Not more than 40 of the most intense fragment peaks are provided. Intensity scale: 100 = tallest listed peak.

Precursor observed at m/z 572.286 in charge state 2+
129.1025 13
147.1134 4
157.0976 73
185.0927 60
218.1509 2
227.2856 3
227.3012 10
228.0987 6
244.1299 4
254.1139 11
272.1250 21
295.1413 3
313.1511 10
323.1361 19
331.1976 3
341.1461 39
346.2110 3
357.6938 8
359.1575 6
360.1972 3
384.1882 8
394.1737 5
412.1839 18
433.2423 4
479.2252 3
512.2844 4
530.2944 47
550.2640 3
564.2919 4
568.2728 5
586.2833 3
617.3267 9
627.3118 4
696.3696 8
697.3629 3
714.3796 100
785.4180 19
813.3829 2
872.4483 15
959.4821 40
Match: SPSSAPDNGIAK (75%)
Precursor neutral mass: 1142.557 Da
Fragment matches:
m/z 129.1025: y1-H2O
m/z 147.1134: y1
m/z 157.0976: a2
m/z 185.0927: b2
m/z 218.1509: y2
m/z 244.1299: a3
m/z 254.1139: b3-H2O
m/z 272.1250: b3
m/z 341.1461: b4-H2O
m/z 357.6938: y7^2
m/z 359.1575: b4
m/z 412.1839: b5-H2O
m/z 568.2728: PDNGIA internal
m/z 617.3267: y6
m/z 696.3696: y7-H2O
m/z 714.3796: y7
m/z 785.4180: y8
m/z 872.4483: y9
m/z 959.4821: y10

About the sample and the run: This sample is of Arabidopsis thaliana origin. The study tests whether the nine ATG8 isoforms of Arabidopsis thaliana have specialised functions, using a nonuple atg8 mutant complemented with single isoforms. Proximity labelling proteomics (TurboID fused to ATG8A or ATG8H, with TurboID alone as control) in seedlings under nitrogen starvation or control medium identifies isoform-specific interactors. Sample details: strain: Col-0; material: seedlings, 7-day-old; extract: streptavidin pull-down of biotinylated proteins, on-bead trypsin digest. The proteins were cleaved with trypsin. Recorded with HCD fragmentation (instrument: Orbitrap Exploris 480).